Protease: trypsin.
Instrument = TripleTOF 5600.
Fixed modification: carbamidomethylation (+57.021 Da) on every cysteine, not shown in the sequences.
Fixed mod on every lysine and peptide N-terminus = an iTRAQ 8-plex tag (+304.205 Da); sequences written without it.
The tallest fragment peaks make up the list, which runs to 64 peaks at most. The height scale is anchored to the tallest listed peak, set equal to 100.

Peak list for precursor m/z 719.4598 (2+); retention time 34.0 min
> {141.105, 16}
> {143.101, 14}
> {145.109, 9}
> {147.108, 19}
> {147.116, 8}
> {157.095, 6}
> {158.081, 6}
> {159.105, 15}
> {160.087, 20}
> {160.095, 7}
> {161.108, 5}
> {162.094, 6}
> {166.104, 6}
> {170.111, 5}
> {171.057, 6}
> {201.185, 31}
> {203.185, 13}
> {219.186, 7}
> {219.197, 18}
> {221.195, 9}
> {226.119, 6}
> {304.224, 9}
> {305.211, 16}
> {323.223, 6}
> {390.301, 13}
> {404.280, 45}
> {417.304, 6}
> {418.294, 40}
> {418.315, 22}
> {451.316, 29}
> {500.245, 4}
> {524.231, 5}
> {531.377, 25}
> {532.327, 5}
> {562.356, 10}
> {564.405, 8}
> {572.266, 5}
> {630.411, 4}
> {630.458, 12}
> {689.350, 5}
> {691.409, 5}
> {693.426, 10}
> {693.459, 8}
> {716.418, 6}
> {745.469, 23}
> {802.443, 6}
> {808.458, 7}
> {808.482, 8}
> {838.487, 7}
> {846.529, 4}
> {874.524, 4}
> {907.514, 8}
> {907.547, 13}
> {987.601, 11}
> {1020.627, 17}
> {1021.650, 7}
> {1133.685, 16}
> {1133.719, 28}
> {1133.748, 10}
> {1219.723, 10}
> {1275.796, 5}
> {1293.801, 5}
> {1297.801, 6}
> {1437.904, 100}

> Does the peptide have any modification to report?
Nope.

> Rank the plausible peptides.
{"IIVDELK": "high"}

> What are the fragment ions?
y1	451.32
y2	564.41
y4	808.48
y5	907.55
y6	1020.63
b1	418.29
b2	531.38
b3	630.46
b4	745.47
b5	874.52
b6	987.60
a1	390.30
a5	846.53
tag ion	305.21

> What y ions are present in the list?
y1, y2, y4, y5 and y6.

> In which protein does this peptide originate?
Small ribosomal subunit protein RACK1 (Rack1, P68040), residues 265 to 271 (not unique: other genes encoding it, 1).